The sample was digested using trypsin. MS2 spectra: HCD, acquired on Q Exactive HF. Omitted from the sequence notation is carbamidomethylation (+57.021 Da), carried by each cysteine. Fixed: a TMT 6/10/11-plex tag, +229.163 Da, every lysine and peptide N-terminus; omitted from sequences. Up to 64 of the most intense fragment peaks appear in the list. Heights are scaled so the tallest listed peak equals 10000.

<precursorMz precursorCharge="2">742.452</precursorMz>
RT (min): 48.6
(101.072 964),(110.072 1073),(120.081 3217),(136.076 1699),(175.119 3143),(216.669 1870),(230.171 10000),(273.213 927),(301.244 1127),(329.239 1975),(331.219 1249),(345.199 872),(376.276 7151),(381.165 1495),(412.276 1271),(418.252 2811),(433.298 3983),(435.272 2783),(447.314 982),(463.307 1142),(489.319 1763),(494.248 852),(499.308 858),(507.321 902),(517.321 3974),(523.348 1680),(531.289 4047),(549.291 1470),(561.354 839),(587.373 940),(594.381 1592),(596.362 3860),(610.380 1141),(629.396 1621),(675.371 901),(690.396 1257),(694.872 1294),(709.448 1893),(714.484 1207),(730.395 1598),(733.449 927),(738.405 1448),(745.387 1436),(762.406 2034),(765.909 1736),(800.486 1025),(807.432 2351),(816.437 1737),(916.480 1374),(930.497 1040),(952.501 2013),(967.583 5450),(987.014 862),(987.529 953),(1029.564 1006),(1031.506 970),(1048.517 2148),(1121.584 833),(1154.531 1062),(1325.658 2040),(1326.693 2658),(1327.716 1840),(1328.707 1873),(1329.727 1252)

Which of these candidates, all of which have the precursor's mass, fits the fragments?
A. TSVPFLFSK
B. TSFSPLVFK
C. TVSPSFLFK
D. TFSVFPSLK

Option: A; peptide: TSVPFLFSK.

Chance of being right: 0.99
Annotation:
imm(F)	120.081
intact tag	230.171
b1	331.219
y1	376.276
b2	418.252
y2	463.307
a3	489.319
b3-H2O	499.308
b3	517.321
b4-H2O	596.362
y3	610.380
precursor-H2O²⁺	733.449
y6	967.583